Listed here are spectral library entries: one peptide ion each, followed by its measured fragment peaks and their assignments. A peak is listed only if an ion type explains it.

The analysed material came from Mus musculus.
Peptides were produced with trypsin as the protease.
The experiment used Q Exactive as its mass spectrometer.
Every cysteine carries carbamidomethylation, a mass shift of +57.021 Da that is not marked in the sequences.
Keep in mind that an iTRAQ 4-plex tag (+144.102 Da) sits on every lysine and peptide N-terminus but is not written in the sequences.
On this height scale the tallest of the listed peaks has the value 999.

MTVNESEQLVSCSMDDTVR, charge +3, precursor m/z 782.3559
101.071 79 immonium Q
102.055 149 immonium E
133.043 58 immonium C(cam)
145.109 92 intact tag
158.092 65 y1-NH3
173.129 53 internal TV-CO
175.119 428 y1
187.108 34 internal VS
189.087 36 internal ES-CO
199.071 194 internal ES-H2O
201.123 42 internal TV
214.155 51 internal QL-CO
217.082 136 internal ES
219.080 28 internal SM
220.074 39 internal SC-CO
226.082 35 internal NE-H2O
240.098 150 internal EQ-H2O
242.150 43 internal QL
244.093 115 internal NE
248.070 100 internal SC
257.161 55 y2-NH3
258.108 56 internal EQ
274.187 91 y2
276.149 108 b1
314.098 37 internal DDT-H2O
317.091 31 internal SCS-H2O
327.130 32 internal SEQ-H2O
332.108 39 internal DDT
335.101 54 internal SCS
345.140 55 internal SEQ
357.223 30 y3-H2O
358.208 30 y3-NH3
359.186 55 b2-H2O
375.234 523 y3
377.198 206 b2
448.271 90 a3
458.255 100 b3-H2O
472.252 36 y4-H2O
476.266 441 b3
490.262 440 y4
562.310 51 a4
590.309 521 b4
605.288 192 y5
691.356 82 a5
719.352 803 b5
736.329 205 y6
778.389 28 a6
788.374 346 b6-H2O
805.348 58 y7-H2O
806.384 371 b6
823.361 397 y7
907.430 56 a7
917.415 188 b7-H2O
935.427 376 b7
966.367 33 y8-NH3
983.392 267 y8
1035.493 55 a8
1045.474 43 b8-H2O
1046.459 72 b8-NH3
1052.414 88 y9-H2O
1063.484 556 b8
1070.423 999 y9
1151.483 40 y10-H2O
1169.491 394 y10
1176.567 68 b9
1282.573 79 y11
Confidence: very strong, 99%

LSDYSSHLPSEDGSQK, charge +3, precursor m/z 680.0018
110.071 999 immonium H
136.076 124 immonium Y
145.108 440 intact tag
157.097 56 internal PS-CO
167.081 51 internal PS-H2O
185.091 53 internal PS
223.155 46 internal HL-CO
230.198 65 a1
251.149 40 internal HL
258.193 152 b1
291.214 729 y1
345.225 38 b2
401.262 54 y2-H2O
402.246 151 y2-NH3
419.275 120 y2
429.160 51 internal PSED
458.718 74 b7-H2O++
460.252 474 b3
467.722 44 b7++
496.245 92 y8++
506.305 66 y3
545.320 37 y4-H2O
563.326 384 y4
595.321 51 a4
623.316 300 b4
678.356 130 y5
692.337 214 b5-H2O
710.348 196 b5
769.387 85 a6
779.369 532 b6-H2O
797.381 278 b6
807.392 100 y6
894.427 193 y7
916.425 47 b7-H2O
973.467 74 y8-H2O
991.481 454 y8
Confidence: very strong, 99%

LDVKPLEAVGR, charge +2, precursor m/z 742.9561
112.087 68 immonium R-NH3
145.108 941 intact tag
158.092 219 y1-NH3
175.119 635 y1
230.198 139 a1
232.141 715 y2
258.193 179 b1
331.208 69 y3
340.187 90 internal PLE
373.221 583 b2
402.245 999 y4
411.223 161 internal PLEA
412.268 134 b5-H2O++
472.290 134 b3
487.297 80 internal DVK
507.315 287 y8++
531.288 78 y5
542.338 182 b7++
556.851 458 y9++
577.854 178 b8++
1013.623 321 y8
1083.659 89 b7
1112.690 373 y9
1227.716 387 y10
Confidence: very strong, 99%

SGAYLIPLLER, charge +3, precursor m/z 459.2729
102.055 51 immonium E
112.087 20 immonium R-NH3
136.076 73 immonium Y
145.108 58 intact tag
158.092 56 y1-NH3
175.119 393 y1
183.149 227 internal IP-CO
199.180 30 internal LI-CO
211.144 193 internal IP
215.139 38 internal LE-CO
227.175 22 internal LI
232.140 37 b1
243.134 50 internal LE
287.135 55 y2-NH3
289.163 25 b2
304.161 48 y2
314.194 103 y5++
324.228 58 internal LIP
332.205 154 a3
360.200 641 b3
400.218 70 y3-NH3
417.245 228 y3
453.270 28 precursor-H2O+++
495.268 384 a4
513.301 20 y4-NH3
523.263 999 b4
530.329 278 y4
608.352 114 a5
609.365 28 y5-H2O
610.355 68 y5-NH3
627.382 906 y5
636.348 297 b5
740.465 18 y6
Confidence: very strong, 99%

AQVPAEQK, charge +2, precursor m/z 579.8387
101.071 12 immonium Q
141.102 37 internal PA-CO
145.109 198 intact tag
169.097 72 internal PA
183.077 11 internal AE-H2O
188.151 119 a1
201.087 11 internal AE
216.146 219 b1
240.098 10 internal EQ-H2O
258.109 17 internal EQ
291.215 373 y1
298.140 100 internal PAE
316.210 112 a2
329.146 10 internal AEQ
344.205 759 b2
358.707 23 y5++
401.264 124 y2-H2O
402.247 235 y2-NH3
415.279 188 a3
419.274 237 y2
426.199 61 internal PAEQ
426.246 12 b3-NH3
443.274 271 b3
530.306 133 y3-H2O
548.317 166 y3
571.328 16 precursor-NH3++
602.328 12 y4-NH3
611.365 14 b5
619.354 155 y4
698.397 53 y5-H2O
699.382 53 y5-NH3
716.407 999 y5
815.476 100 y6
925.522 10 y7-H2O
926.509 32 y7-NH3
943.537 15 y7
Confidence: very strong, 99%